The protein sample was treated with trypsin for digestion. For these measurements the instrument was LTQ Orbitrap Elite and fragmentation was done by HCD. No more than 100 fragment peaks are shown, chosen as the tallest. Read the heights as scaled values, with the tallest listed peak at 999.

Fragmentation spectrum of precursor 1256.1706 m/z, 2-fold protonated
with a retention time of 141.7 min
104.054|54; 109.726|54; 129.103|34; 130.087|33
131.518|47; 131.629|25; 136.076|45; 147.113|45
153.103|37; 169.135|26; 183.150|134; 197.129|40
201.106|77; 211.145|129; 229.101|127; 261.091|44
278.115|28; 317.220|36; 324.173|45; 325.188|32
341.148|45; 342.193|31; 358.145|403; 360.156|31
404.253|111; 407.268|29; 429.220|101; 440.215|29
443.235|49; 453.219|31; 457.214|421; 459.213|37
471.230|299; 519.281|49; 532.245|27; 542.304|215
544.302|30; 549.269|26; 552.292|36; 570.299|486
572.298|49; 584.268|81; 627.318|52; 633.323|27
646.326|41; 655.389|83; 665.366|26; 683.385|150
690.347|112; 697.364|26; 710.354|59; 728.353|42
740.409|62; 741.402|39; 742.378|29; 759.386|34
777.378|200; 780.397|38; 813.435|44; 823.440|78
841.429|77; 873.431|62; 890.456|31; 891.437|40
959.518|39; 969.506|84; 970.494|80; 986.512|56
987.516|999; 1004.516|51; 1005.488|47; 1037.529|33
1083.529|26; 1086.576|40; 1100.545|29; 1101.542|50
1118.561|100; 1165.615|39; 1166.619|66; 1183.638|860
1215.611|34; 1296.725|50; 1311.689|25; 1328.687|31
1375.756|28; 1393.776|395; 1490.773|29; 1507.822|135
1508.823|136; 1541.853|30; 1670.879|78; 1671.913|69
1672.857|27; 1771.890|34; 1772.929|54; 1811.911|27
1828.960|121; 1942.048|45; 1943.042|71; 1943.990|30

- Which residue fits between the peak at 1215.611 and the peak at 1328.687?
  Subtraction gives 113.076, which matches the residue mass of leucine or isoleucine (L/I) (113.084).

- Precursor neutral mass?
  It is 2510.327 Da, since (m/z − 1.00728) × 2 gives that value.

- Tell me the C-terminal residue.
  Lysine, written K.

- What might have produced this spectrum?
  LPMEVIGTYNPIPVPLSGNDSGLK 99%

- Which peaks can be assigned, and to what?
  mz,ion
104.054,immonium M
129.103,y1-H2O
130.087,y1-NH3
136.076,immonium Y
147.113,y1
169.135,internal-PV-CO
183.150,a2
197.129,internal-PV
201.106,internal-PM-CO
211.145,b2
229.101,internal-PM
261.091,internal-ME
278.115,internal-YN
317.220,y3
324.173,b3-H2O
325.188,internal-NPI
358.145,internal-PME
404.253,y4
407.268,internal-PIPV
443.235,a4
453.219,b4-H2O
457.214,internal-PMEV
471.230,b4
519.281,y5
542.304,a5
552.292,b5-H2O
570.299,b5
584.268,internal-PLSGND
627.318,internal-PMEVIG
633.323,y6
655.389,a6
665.366,b6-H2O
683.385,b6
690.347,y7
740.409,b7
777.378,y8
823.440,b8-H2O
873.431,y9-NH3
890.456,y9
969.506,y10-H2O
970.494,y10-NH3
986.512,b9-H2O
987.516,y10
1004.516,b9
1086.576,y11
1100.545,b10-H2O
1101.542,b10-NH3
1118.561,b10
1165.615,y12-H2O
1166.619,y12-NH3
1183.638,y12
1215.611,b11
1296.725,y13
1328.687,b12
1375.756,y14-H2O
1393.776,y14
1507.822,y15
1508.823,y15 iso1
1670.879,y16
1811.911,y18-NH3
1828.960,y18
1942.048,y19
1943.042,y19 iso1

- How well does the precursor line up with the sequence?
  We calculate m/z 1256.1618, so the error is +7.0 ppm.

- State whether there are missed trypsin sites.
  None.

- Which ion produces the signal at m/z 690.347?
  m/z 690.347 = y7; the last 7 residues (GNDSGLK), charge 1+.